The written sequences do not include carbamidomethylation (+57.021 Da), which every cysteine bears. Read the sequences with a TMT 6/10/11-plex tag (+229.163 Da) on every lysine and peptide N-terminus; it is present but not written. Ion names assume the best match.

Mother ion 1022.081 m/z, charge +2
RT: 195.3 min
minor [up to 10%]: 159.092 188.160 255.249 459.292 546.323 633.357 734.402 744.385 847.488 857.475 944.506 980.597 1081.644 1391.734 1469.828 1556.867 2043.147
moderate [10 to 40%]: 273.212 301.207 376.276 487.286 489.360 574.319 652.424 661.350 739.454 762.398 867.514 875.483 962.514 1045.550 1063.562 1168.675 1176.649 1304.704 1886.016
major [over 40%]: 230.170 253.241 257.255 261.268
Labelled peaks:
immonium W	159.09
cleaved tag	230.17
a1	273.21
b1	301.21
y1	376.28
a2	459.29
b2	487.29
y2	489.36
a3	546.32
b3	574.32
a4	633.36
y3	652.42
b4	661.35
a5	734.40
y4	739.45
b5-H2O	744.39
b5	762.40
a6	847.49
b6-H2O	857.48
y5	867.51
b6	875.48
b7-H2O	944.51
b7	962.51
y6	980.60
b8-H2O	1045.55
b8	1063.56
y7	1081.64
y8	1168.68
b9	1176.65
b10	1304.70
b11	1391.73
y11	1469.83
y12	1556.87
parent	2043.15
Peptide: AWSSTLSTLQSYIK, 99%
Modified residues: only the fixed ones
Molecular formula: C88[13C]8H153N19[15N]2O27
Calculated monoisotopic mass: 2042.1454 Da
Explained intensity: 66%
Bonds covered: 13 of 13
Order taken from the database: none

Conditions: Taxonomy: Mytilus galloprovincialis. Conditions of this sample: run type: fraction series; material: gills; mixed conditions: control, solvent control (acetone) and TDCPP 10 µg/L at 7 and 28 days; extract: high pH reversed-phase peptide fraction; fraction: fraction 8. Digestion of the proteins employed trypsin. Instrument of acquisition: LTQ Orbitrap Elite.